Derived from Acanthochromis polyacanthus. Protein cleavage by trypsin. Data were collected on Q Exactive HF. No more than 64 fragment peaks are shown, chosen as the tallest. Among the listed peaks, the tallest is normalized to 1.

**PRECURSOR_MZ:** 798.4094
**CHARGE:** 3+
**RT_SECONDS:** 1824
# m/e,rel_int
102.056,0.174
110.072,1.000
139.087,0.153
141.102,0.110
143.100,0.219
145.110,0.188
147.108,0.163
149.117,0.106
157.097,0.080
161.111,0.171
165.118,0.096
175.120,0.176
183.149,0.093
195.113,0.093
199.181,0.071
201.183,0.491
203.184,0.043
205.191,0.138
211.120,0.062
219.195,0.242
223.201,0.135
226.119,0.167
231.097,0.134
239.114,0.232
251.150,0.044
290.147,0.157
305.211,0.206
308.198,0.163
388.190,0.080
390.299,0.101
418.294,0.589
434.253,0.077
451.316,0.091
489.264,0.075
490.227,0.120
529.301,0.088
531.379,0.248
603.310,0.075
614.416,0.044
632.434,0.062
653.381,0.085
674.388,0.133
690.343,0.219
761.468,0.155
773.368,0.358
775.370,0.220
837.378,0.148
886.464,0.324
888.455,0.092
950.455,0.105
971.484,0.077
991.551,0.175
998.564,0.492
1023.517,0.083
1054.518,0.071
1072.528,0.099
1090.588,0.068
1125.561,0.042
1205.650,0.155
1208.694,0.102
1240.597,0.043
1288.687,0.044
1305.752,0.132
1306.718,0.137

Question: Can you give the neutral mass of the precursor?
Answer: The neutral mass is 2392.206 Da, from (m/z − 1.00728) × 3.

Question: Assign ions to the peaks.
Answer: 290.147: y2 +RD, 490.227: y4 +AE, 603.310: y5 +L, 690.343: y6 +S, 837.378: y7 +M(ox), 950.455: y8 +L, 418.294: b1 +(itraq8)-I, 531.379: b2 +L, 632.434: b3 +T, 761.468: b4 +E, 991.551: b6 +TE, 1205.650: b8 +VD, 1306.718: b9 +T, 886.464: y8-CH4SO, 1023.517: y9-CH4SO, 614.416: b3-H2O, 1288.687: b9-H2O, 390.299: a1, 102.056: immonium E, 110.072: immonium H, 305.211: tag ion

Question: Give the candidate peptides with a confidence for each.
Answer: (itraq8)-ILTETEVDTHLM(ox)SLAERD (0.99)

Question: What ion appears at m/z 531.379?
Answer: At m/z 531.379 the ion is b2, which denotes the first 2 residues (IL), charge 1+.

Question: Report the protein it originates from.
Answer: Proteasome subunit alpha type (PSMA6, A0A3Q1EK27), residues 229 to 246.

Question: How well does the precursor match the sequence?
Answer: Referenced to the computed m/z of 798.4106, the error is -1.5 ppm.

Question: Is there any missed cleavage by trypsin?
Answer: The enzyme failed to cut after R17, giving a count of 1.